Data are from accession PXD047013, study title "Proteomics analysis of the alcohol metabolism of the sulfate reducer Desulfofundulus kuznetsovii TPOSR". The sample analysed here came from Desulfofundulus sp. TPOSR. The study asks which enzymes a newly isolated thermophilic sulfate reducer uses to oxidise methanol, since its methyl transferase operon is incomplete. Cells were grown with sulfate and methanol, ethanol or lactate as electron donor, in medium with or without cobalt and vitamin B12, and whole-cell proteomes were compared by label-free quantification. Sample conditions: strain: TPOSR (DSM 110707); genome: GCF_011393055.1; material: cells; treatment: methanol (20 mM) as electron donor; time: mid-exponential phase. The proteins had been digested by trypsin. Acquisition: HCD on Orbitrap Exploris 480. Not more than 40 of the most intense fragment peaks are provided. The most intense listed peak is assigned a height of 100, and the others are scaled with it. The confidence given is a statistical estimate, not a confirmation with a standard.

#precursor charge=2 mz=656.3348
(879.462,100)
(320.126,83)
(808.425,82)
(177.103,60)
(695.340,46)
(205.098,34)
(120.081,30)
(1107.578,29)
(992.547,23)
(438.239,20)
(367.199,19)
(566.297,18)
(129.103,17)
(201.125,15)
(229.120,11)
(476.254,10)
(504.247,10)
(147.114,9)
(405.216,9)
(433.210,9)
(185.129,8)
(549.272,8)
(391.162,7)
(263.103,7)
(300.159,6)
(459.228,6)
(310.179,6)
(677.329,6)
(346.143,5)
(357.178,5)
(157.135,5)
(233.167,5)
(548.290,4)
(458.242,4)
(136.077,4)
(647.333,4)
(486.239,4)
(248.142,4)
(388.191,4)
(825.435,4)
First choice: GFDLALEQAGYK
ID confidence: near certain, 99%
Competing matches: none
Monoisotopic mass: 1310.6507 Da | Mass error: +3.3 ppm | Observed mass: 1310.655 Da | Residues whose order the peaks leave open: G1-F2
Assigned peaks: {"imm(F)": 120.081, "y1-H2O": 129.103, "imm(Y)": 136.077, "y1": 147.114, "internal-LA-CO": 157.135, "a2": 177.103, "internal-LA": 185.129, "internal-DL-CO": 201.125, "b2": 205.098, "internal-DL": 229.120, "internal-FD": 263.103, "internal-DLA": 300.159, "y2": 310.179, "b3": 320.126, "y3": 367.199, "a4": 405.216, "b4": 433.210, "y4": 438.239, "a5": 476.254, "b5-H2O": 486.239, "b5": 504.247, "y5-NH3": 549.272, "y5": 566.297, "precursor-H2O++": 647.333, "y6-H2O": 677.329, "y6": 695.340, "y7": 808.425, "y8": 879.462, "y9": 992.547, "y10": 1107.578}